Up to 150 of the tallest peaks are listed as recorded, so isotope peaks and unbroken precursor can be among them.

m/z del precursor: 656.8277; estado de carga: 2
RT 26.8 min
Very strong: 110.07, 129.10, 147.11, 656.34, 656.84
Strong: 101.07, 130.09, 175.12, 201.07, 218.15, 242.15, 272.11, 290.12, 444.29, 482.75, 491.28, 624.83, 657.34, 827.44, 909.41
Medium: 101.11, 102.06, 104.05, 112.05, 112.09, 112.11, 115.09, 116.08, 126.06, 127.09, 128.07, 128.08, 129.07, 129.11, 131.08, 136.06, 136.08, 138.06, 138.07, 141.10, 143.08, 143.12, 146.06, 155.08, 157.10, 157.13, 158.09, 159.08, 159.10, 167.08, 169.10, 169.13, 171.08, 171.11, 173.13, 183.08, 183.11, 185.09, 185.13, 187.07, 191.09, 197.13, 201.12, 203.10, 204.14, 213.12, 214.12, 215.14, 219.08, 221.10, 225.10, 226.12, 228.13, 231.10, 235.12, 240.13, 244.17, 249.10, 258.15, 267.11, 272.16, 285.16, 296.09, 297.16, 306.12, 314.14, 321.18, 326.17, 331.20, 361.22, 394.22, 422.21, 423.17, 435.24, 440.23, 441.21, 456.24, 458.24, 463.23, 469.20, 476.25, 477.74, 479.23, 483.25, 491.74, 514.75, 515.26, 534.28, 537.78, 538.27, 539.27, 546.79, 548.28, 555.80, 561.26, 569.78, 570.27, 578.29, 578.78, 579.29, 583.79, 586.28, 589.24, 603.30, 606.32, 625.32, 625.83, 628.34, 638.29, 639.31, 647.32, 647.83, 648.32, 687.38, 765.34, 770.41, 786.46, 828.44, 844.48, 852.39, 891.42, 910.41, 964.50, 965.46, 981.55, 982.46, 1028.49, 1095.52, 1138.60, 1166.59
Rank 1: GVQHGM(ox)QDIGVR
Conf.: 99%
Chemical formula: C53H89N19O18S; Calculated monoisotopic mass: 1311.6354 Da; Precursor mass error: +4.2 ppm; Share of listed intensity explained: 31%; Bonds covered: 8 of 11; Stretches of unproven order: G1-V2, Q7-D8, G10-V11
Assignments:
101.07	immonium Q
104.05	immonium M
110.07	immonium H
112.09	immonium R-17
129.10	a2
129.11	immonium R
157.10	b2
158.09	y1-17
175.12	y1
285.16	b3
331.20	y3
394.22	a4
422.21	b4
444.29	y4
479.23	b5
482.75	y9-64(2+)
514.75	y9(2+)
561.26	b11-17(2+)
569.78	b11(2+)
570.27	y10-17(2+)
578.78	y10(2+)
579.29	y10(2+) iso1
624.83	precursor-64(2+)
647.83	precursor-18(2+)
648.32	precursor-18(2+) iso1
687.38	y6
770.41	y7-64
827.44	y8-64
828.44	y8-64 iso1
891.42	y8
964.50	y9-64
982.46	b9
1028.49	y9

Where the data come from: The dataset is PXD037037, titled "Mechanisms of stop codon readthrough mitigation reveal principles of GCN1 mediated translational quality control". The study's record names Caenorhabditis elegans and Homo sapiens. Peptides were produced with trypsin as the protease. Fragmentation was carried out by HCD, with Q Exactive HF as the instrument.